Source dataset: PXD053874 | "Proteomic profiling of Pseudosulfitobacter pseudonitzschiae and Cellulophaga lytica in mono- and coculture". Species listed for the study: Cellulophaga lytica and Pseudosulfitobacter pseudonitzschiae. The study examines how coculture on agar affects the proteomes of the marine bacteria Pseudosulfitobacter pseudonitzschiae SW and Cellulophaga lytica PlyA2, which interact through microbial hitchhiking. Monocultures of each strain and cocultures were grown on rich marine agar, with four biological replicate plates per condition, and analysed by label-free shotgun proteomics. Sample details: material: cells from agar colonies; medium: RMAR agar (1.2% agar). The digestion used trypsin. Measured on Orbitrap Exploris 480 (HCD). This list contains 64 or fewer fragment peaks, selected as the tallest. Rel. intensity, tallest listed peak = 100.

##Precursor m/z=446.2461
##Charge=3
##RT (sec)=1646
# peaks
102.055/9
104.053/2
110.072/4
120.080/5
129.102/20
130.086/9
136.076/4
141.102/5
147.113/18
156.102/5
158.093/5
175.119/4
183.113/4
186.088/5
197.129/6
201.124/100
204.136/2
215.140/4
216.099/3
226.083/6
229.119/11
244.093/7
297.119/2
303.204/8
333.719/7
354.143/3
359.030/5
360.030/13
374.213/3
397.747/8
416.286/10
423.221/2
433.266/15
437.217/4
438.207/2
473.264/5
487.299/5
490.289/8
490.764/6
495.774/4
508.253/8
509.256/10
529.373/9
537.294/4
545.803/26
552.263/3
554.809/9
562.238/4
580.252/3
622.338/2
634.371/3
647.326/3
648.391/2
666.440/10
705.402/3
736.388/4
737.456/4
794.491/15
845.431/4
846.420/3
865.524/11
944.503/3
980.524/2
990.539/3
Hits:
1) DIENAGAHILGVK - confident
Modifications: none
Mass error: +1.3 ppm
Cleavages seen: 10 of 12
Organism: Cellulophaga lytica
Measured neutral mass: 1335.716 Da
Peak labels: imm. E at 102.055; imm. H at 110.072; y1-18 at 129.102; y1-17 at 130.086; y1 at 147.113; internal NA-28 at 158.093; internal NA at 186.088; a2 at 201.124; internal EN-28 at 216.099; internal EN-18 at 226.083; b2 at 229.119; internal EN at 244.093; y3 at 303.204; y6^2 at 333.719; y8^2 at 397.747; y4 at 416.286; y9^2 at 433.266; y10^2 at 490.289; b10-17^2 at 509.256; y5 at 529.373; y11-18^2 at 545.803; y11^2 at 554.809; y6 at 666.440; y7 at 737.456; y8 at 794.491; y9 at 865.524